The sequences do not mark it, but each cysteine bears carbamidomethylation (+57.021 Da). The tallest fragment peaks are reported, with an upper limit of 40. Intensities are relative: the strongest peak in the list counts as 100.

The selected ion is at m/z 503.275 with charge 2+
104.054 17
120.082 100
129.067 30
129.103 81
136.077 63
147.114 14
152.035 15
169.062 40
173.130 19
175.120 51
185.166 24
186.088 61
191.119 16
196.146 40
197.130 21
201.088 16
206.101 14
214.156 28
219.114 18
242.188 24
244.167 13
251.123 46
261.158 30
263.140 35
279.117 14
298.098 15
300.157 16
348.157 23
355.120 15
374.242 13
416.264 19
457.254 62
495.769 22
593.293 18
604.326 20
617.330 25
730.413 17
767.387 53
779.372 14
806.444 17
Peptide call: GQFAEVLKN
Reliability: highly likely, 90%
PTMs: none
Chemical formula: C45H72N12O14
Monoisotopic mass: 1004.5291 Da
Matched intensity: 24%
Bonds covered: 3 of 8
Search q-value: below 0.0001
Residues whose order the peaks leave open: G1-Q2, F3-V6, K8-N9
Assignments: 120.08 imm. F | 186.09 b2+ | 169.06 b2-NH3+ | 261.16 y2+ | 348.16 internal FAE | 300.16 internal AEV | 374.24 y3+

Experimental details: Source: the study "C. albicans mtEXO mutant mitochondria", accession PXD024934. Material from Candida albicans was analysed. Conditions of this sample: material: isolated mitochondria; extract: FASP trypsin digest. For digestion, trypsin was used. Note that the data were acquired on LTQ Orbitrap Elite with HCD fragmentation.